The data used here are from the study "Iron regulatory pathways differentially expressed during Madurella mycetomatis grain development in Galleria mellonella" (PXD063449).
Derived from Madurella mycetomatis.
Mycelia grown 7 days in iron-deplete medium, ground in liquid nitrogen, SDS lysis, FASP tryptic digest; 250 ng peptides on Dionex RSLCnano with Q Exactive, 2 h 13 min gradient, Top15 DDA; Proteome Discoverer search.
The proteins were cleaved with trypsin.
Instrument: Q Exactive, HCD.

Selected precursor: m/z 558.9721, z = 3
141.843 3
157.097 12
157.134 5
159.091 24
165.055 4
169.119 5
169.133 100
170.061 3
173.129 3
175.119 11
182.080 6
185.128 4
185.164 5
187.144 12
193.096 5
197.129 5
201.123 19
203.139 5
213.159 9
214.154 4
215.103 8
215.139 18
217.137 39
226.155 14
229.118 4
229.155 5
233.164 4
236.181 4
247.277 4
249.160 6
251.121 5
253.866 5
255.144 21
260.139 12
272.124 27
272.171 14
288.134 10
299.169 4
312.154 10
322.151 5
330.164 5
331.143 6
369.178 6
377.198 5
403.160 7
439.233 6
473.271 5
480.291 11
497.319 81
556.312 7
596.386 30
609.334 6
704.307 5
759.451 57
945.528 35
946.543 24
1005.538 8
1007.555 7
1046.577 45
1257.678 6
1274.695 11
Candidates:
#1 LMGVDLTWYVPKPR: 0.99
Mods: none | Chemical formula: C79H123N19O19S | Calculated mass: 1673.8963 Da | Share of listed intensity explained: 77% | Taxon: Madurella mycetomatis
Ions assigned: 175.119 y1 | 272.171 y2 | 497.319 y4 | 249.160 y4++ | 596.386 y5 | 759.451 y6 | 945.528 y7 | 473.271 y7++ | 1046.577 y8 | 1274.695 y10 | 255.144 y2-NH3 | 480.291 y4-NH3 | 217.137 a2 | 157.097 int. GV | 169.133 int. VP-CO | 187.144 int. LT-CO | 197.129 int. VP | 201.123 int. DL-CO | 215.103 int. VD | 215.139 int. LT | 226.155 int. PK | 229.118 int. DL | 260.139 int. TW-CO | 272.124 int. GVD | 288.134 int. TW | 312.154 int. DLT-H2O | 330.164 int. DLT | 159.091 immonium W